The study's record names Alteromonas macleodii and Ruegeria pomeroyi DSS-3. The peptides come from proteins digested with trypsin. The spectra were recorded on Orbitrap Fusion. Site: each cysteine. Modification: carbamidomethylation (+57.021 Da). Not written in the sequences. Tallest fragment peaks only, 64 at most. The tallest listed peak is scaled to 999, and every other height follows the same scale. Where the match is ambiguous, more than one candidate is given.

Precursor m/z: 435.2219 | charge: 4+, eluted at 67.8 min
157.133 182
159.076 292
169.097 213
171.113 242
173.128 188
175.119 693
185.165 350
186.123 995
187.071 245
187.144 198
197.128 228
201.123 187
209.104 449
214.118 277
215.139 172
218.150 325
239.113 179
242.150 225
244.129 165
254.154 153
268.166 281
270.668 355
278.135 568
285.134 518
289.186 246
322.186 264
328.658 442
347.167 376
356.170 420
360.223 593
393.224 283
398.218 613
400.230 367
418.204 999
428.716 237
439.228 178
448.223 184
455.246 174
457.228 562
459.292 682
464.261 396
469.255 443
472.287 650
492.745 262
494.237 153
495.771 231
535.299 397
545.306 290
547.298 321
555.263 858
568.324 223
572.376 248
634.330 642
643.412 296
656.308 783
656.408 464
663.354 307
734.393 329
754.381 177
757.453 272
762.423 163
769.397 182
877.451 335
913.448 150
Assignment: IFHAVADAGSLTHAGDR, 99%
Elemental formula: C75H116N24O24 | Bond coverage: 12 of 16 | Organism: Ruegeria pomeroyi | Observed mass: 1736.858 Da
Labelled peaks:
* 175.119 = y1+
* 242.150 = internal-AVA
* 278.135 = y5++
* 328.658 = y6++
* 347.167 = y3+
* 356.170 = internal-FHA
* 398.218 = b3+
* 418.204 = y4+
* 428.716 = y8++
* 439.228 = internal-SLTH
* 448.223 = y9-H2O++
* 457.228 = y9++
* 469.255 = b4+
* 492.745 = y10++
* 555.263 = y5+
* 568.324 = b5+
* 656.308 = y6+
* 754.381 = b7+
* 769.397 = y7+
* 913.448 = y9+
Likely also present: NVVLDKSFGAPR/3 at m/z 434.91, with b2+ 214.118, y4+ 400.230, y5+ 547.298, y6+ 634.330, y7+ 762.423, y8+ 877.451